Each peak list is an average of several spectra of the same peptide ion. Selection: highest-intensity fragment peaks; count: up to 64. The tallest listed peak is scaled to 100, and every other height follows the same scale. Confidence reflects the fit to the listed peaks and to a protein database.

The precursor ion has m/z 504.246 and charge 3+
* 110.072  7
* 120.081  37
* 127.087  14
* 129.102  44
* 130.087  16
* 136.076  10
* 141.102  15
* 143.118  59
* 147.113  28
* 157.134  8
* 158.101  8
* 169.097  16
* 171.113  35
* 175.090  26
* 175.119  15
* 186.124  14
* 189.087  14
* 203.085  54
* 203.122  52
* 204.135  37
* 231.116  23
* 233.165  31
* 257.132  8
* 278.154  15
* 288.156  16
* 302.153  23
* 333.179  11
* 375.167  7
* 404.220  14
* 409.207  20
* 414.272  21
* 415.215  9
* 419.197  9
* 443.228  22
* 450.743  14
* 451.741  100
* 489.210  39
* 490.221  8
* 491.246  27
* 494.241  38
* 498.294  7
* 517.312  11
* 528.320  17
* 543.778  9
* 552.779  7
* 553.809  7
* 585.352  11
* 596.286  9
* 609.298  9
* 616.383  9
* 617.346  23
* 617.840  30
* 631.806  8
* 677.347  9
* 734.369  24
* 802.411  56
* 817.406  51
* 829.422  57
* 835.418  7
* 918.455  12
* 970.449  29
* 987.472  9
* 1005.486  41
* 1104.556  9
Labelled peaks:
y1: 147.11
y3: 333.18
y5: 491.25
y7: 677.35
y8: 734.37
y9: 835.42
b2: 171.11
b3: 302.15
y1-18: 129.10
y1-17: 130.09
y9-18: 817.41
y9-18(2+): 409.21
y12-18(2+): 596.29
a2: 143.12
VSM[+57.0215] internal: 375.17
Candidate: VAMVSM[+57.0215]TGSVSAGEK, highly likely, 95%
Modifications: carbamidomethylation on M6; Formula: C61H107N17O23S2; Theoretical neutral mass: 1509.7167 Da; Bond coverage: 8 of 14; Source protein: Lactaldehyde dehydrogenase (aldA, P25553); Protein positions: 222-236; Protein's organism: Escherichia coli

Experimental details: The origin of the sample is Escherichia coli. The method of fragmentation was HCD.